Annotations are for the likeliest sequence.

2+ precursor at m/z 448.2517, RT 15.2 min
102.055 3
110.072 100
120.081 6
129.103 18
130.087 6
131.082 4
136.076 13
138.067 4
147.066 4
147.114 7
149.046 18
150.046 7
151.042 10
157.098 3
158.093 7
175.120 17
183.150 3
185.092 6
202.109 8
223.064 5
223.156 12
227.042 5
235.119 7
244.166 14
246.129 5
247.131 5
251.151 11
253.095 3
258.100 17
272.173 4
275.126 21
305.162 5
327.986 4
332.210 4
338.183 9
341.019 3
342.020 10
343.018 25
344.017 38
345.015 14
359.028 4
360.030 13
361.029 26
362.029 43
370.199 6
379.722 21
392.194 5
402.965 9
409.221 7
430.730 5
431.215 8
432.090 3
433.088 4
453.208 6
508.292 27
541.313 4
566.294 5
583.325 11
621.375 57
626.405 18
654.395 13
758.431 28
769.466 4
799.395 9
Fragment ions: imm H = 110.07, imm F = 120.08, y1-NH3 = 158.09, y1 = 175.12, a2 = 247.13, b2 = 275.13, y2-NH3 = 305.16, b3-H2O = 370.20, y6++ = 379.72, y3-NH3 = 392.19, y3 = 409.22, y4 = 508.29, y5 = 621.38, y6 = 758.43
Hits:
#1 HHLVSFR (0.99)
Matched intensity: 39% | Source protein: Cytochrome B pre-mRNA-processing protein 6 (CBP6, P07253) | Location: 27-33 | Taxon: Saccharomyces cerevisiae | Specificity: one end was not made by the enzyme | Residues the ladder does not order: S5-F6

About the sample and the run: Organism(s): Saccharomyces cerevisiae. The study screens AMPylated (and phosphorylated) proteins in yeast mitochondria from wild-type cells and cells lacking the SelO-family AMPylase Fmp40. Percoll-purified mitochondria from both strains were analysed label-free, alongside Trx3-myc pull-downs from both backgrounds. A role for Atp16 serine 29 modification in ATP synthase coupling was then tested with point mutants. Proteins were cut into peptides with trypsin. The experiment used HCD for fragmentation.